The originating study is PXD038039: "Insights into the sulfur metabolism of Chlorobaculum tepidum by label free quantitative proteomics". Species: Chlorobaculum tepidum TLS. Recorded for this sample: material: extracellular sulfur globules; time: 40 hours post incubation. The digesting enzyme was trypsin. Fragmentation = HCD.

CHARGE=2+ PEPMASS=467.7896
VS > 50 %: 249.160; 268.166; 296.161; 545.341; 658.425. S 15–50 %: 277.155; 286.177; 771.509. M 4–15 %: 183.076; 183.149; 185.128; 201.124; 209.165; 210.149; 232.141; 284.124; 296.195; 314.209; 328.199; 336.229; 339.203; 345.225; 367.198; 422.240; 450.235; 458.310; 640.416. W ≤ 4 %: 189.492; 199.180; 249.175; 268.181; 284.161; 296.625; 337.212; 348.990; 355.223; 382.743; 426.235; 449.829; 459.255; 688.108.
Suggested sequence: YLLSLLGR (near certain, 99%)
Modifications: none | Calculated mass: 933.5648 Da | Matched intensity: 53% | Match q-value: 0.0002 | Protein match: Phosphoserine phosphatase (serB, Q8KFZ7) | Species: Chlorobaculum tepidum | Precursor neutral mass: 933.565 Da
Fragment matches: 232.141 -> y2, 345.225 -> y3, 458.310 -> y4, 545.341 -> y5, 658.425 -> y6, 771.509 -> y7, 277.155 -> b2, 328.199 -> y3-NH3, 640.416 -> y6-H2O, 249.160 -> a2, 201.124 -> int. LS, 296.195 -> int. LLS-H2O, 314.209 -> int. LLS